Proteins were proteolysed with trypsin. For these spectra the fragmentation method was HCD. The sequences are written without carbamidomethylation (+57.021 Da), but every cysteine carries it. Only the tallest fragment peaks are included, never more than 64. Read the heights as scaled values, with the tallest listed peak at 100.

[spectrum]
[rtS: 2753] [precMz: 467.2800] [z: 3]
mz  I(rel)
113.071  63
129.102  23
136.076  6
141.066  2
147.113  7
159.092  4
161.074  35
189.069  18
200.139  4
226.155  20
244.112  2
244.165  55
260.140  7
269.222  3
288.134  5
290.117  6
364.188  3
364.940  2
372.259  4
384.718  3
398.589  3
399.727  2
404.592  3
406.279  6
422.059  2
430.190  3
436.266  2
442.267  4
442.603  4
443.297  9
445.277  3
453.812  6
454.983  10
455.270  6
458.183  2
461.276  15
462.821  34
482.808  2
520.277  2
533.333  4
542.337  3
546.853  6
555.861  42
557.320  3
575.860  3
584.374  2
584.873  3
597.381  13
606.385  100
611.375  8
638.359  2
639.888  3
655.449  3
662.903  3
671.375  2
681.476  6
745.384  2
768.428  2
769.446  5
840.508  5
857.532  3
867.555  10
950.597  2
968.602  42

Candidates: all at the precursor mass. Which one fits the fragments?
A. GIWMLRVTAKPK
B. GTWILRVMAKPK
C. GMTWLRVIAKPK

The answer is C.

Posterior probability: 99%
Assigned peaks: 147.113 = y1; 244.165 = y2; 372.259 = y3; 443.297 = y4; 655.449 = y6; 406.279 = y7(2+); 462.821 = y8(2+); 555.861 = y9(2+); 606.385 = y10(2+); 404.592 = y10(3+); 189.069 = b2; 290.117 = b3; 745.384 = b6; 129.102 = y1-H2O; 226.155 = y2-H2O; 597.381 = y10-H2O(2+); 662.903 = y11-H2O(2+); 458.183 = b4-H2O; 364.188 = b6-H2O(2+); 161.074 = a2; 461.276 = p-H2O(3+); 200.139 = int AK; 260.140 = int TW-CO; 288.134 = int TW; 557.320 = int TWLR; 159.092 = immonium W